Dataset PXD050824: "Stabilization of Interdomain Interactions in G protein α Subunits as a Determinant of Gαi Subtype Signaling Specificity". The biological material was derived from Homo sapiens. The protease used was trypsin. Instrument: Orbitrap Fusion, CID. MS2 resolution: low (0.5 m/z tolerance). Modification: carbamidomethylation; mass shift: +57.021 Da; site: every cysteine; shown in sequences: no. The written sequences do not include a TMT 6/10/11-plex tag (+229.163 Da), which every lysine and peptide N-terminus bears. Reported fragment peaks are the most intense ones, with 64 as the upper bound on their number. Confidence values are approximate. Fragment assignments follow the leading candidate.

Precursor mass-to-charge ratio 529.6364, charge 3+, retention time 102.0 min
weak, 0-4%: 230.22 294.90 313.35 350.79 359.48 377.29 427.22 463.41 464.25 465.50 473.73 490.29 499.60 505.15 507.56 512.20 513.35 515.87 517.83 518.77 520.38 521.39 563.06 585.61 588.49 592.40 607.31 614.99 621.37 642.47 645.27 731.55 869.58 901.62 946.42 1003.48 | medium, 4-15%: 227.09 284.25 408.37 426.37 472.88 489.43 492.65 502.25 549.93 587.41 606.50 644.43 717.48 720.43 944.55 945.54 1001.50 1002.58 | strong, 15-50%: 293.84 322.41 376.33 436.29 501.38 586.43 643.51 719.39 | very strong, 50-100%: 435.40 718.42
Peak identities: 376.33 is y1 +K, 489.43 is y2 +L, 586.43 is y3 +P, 293.84 is y3++, 643.51 is y4 +G, 322.41 is y4++, 869.58 is y6 +PE, 435.40 is y6++, 718.42 is b4, 408.37 is b5++ +P, 944.55 is b6 +E, 472.88 is b6++, 1001.50 is b7 +G, 501.38 is b7++, 549.93 is b8++ +P, 606.50 is b9++ +L, 426.37 is y6-H2O++, 377.29 is y1 M+1, 587.41 is y3 M+1, 644.43 is y4 M+1, 719.39 is b4 M+1, 945.54 is b6 M+1, 1002.58 is b7 M+1
Possible sequences:
- WSSQPEGPLK, 0.99
Mods: only the fixed ones
Formula: C67[13C]8H117N15[15N]2O20
Error: +0.2 ppm
Explained intensity: 79%
Backbone bonds with an ion: 6 of 9
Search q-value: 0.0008
Protein match: Protein AHNAK2 (AHNAK2, Q8IVF2)
Measured neutral mass: 1585.887 Da
Order taken from the database: W1-Q4